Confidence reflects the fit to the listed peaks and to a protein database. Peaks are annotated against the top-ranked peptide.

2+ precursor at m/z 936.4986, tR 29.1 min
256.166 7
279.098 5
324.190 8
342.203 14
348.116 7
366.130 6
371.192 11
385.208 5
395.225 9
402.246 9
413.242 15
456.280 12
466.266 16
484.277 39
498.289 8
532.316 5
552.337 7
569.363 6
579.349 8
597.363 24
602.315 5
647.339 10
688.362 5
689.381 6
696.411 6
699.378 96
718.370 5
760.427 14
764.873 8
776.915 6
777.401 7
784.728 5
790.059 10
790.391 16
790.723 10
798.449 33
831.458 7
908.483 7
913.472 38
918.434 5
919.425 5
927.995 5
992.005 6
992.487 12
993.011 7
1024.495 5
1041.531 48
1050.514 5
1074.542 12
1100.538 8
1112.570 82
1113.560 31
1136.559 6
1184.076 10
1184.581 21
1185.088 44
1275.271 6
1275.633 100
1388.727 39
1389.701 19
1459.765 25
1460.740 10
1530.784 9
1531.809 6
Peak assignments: 402.246 [y3], 602.315 [y5], 699.378 [y6], 798.449 [y7], 913.472 [y8], 1041.531 [y9], 1112.570 [y10], 1275.633 [y11], 1388.727 [y12], 1459.765 [y13], 1530.784 [y14], 342.203 [b3], 413.242 [b4], 484.277 [b5], 597.363 [b6], 760.427 [b7], 831.458 [b8], 1074.542 [b10], 1024.495 [y9-NH3], 324.190 [b3-H2O], 395.225 [b4-H2O], 466.266 [b5-H2O], 579.349 [b6-H2O], 456.280 [a5], 569.363 [a6], 927.995 [precursor-NH3++], 256.166 [int LAA]
Candidate peptides:
#1 EVLAALYAQDVPAEQVR	0.99
Mods: none
Elemental formula: C83H134N22O27
Theoretical neutral mass: 1870.9789 Da
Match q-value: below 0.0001
From protein: Semialdehyde dehydrogenase family protein (MXAN_2560, Q1D994)
Protein positions: 19-35
Species: Myxococcus xanthus
Residues the ladder does not order: E1-L3, A13-E14, Q15-R17

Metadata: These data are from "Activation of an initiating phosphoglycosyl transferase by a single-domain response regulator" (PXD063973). Species sampled: Myxococcus xanthus DK 1622. Experimental condition: strain: DK1622 background; material: cells. Proteins were cut into peptides with trypsin. Mass spectrometer: Orbitrap Exploris 480. Fragmentation method: HCD.